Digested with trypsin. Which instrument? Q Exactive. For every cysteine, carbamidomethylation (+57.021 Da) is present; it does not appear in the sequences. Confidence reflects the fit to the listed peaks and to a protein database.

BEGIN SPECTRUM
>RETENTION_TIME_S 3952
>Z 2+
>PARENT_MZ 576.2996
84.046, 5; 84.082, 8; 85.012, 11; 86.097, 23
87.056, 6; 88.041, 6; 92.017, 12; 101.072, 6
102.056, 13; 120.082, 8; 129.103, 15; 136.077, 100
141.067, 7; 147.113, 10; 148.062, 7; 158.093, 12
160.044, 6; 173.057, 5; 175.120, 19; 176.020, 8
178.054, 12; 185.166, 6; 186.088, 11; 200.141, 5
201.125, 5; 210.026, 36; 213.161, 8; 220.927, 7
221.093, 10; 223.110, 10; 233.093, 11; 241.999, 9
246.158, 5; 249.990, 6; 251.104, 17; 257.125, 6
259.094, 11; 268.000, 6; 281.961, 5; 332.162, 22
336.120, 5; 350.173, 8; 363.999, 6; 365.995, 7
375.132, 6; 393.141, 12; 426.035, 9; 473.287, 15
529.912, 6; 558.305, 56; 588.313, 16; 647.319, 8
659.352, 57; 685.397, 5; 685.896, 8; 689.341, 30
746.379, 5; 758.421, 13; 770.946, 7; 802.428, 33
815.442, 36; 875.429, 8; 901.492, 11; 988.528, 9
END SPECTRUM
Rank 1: YSVLMPNTAR - firm
Mass error: +3.6 ppm | Precursor neutral mass: 1150.585 Da
Assigned peaks: 86.10: imm(L/I) | 87.06: imm(N) | 136.08: imm(Y) | 158.09: y1-17 | 175.12: y1 | 185.17: internal-VL-28 | 213.16: internal-VL | 223.11: a2 | 233.09: b2-18 | 246.16: y2 | 251.10: b2 | 332.16: b3-18 | 350.17: b3 | 558.31: y5 | 689.34: y6 | 802.43: y7 | 901.49: y8 | 988.53: y9